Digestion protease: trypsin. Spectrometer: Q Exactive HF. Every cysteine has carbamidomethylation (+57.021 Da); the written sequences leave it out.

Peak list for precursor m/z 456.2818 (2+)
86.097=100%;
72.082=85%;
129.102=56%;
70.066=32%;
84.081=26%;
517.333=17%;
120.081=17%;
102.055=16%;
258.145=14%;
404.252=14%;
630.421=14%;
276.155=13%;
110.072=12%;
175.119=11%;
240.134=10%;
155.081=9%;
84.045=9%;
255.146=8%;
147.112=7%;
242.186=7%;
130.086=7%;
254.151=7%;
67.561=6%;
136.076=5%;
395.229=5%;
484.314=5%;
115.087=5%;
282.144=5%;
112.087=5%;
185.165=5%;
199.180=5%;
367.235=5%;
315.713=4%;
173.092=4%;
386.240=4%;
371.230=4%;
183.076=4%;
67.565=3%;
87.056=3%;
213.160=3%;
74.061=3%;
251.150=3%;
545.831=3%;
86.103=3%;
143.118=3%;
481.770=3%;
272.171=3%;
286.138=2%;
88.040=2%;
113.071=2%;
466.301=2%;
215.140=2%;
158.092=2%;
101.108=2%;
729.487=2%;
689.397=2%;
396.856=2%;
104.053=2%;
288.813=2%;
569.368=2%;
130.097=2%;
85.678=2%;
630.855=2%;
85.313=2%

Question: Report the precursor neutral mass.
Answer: In daltons, 910.549, from (m/z − 1.00728) × 2.

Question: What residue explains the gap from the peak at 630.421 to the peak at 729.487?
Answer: Delta = 99.066; match: valine (V) (residue mass 99.068).

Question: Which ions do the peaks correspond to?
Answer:
y1	147.112
y2	276.155
y3	404.252
y4	517.333
y5	630.421
y5 2+	315.713
y6	729.487
b2	183.076
b3	282.144
b4	395.229
y1-H2O	129.102
y1-NH3	130.086
y2-H2O	258.145
y3-H2O	386.240
a1	84.045
a2	155.081
a3	254.151
a4	367.235
internal-VL-CO	185.165
internal-VL	213.160
internal-LK	242.186
internal-LKE	371.230
internal-LLKE	484.314
Imm-V	72.082
Imm-K-NH3	84.081
Imm-L/I	86.097
Imm-K	101.108
Imm-E	102.055

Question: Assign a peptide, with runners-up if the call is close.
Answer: [Gln->pyro-Glu]-QAVLLKEK (confidence 99%)

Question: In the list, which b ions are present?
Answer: b2, b3 and b4.

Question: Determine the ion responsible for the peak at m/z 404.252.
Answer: The peak at m/z 404.252 is the ion y3, which here means the last 3 residues (KEK), charge 1+.

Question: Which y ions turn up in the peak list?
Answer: y1, y2, y3, y4, y5 and y6.